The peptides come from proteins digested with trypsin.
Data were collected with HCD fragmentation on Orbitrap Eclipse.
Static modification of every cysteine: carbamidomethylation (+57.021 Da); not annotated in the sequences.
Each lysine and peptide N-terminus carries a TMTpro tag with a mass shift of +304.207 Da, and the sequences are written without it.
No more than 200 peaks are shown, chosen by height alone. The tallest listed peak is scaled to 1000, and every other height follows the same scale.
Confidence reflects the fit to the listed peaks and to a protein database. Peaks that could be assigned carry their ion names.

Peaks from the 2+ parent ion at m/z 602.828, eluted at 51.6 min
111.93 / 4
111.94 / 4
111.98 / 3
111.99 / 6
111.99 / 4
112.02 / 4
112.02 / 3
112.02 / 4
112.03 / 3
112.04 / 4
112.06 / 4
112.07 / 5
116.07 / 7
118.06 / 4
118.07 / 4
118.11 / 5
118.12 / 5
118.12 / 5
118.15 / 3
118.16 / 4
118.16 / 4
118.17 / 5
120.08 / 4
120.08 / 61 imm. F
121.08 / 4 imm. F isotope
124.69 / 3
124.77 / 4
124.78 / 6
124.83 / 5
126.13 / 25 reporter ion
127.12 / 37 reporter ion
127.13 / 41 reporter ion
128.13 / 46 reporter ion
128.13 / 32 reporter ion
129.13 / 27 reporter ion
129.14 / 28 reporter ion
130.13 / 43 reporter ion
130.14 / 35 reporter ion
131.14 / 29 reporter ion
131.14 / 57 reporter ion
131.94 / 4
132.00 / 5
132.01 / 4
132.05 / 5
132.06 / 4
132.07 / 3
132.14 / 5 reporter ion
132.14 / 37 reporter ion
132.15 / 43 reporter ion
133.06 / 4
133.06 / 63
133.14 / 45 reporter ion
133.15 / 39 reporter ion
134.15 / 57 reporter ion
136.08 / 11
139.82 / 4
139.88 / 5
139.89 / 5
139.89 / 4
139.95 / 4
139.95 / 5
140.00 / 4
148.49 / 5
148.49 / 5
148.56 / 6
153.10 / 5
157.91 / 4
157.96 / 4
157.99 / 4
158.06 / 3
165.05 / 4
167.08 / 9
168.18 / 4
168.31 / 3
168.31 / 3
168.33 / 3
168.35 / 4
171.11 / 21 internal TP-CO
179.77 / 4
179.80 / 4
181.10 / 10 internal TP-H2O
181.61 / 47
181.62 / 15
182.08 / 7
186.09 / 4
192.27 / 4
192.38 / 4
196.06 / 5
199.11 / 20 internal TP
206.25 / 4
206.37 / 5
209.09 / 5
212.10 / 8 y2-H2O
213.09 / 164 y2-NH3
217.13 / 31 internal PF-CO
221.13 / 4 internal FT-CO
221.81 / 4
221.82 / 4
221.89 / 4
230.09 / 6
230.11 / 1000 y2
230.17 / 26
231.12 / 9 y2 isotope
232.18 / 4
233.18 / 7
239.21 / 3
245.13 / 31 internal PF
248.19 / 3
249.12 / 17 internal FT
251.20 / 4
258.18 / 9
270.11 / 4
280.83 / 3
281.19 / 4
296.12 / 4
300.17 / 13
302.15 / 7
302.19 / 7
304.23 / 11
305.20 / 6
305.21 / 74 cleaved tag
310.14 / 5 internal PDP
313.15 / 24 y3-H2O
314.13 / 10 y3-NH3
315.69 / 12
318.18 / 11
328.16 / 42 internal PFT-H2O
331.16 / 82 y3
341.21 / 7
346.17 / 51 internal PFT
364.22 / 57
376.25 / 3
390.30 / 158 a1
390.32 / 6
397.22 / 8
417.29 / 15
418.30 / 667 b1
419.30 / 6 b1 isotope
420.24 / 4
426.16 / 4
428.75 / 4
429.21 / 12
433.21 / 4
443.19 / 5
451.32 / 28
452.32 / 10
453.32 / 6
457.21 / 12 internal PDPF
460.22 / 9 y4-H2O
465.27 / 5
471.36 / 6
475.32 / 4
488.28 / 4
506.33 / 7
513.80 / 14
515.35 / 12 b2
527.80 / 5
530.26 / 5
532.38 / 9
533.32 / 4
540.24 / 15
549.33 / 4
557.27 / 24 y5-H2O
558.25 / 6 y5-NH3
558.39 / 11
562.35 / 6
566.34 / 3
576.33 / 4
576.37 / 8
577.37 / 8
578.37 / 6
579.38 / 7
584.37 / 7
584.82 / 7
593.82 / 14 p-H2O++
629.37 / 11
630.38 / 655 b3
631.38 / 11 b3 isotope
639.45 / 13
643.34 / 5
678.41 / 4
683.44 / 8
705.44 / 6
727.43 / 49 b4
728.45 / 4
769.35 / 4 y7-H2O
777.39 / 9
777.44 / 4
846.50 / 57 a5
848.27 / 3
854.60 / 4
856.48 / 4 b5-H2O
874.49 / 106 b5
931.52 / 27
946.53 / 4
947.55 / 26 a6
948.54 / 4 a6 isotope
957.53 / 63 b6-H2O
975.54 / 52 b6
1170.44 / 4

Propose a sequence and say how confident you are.
- LPDPFTPN [high, 99%]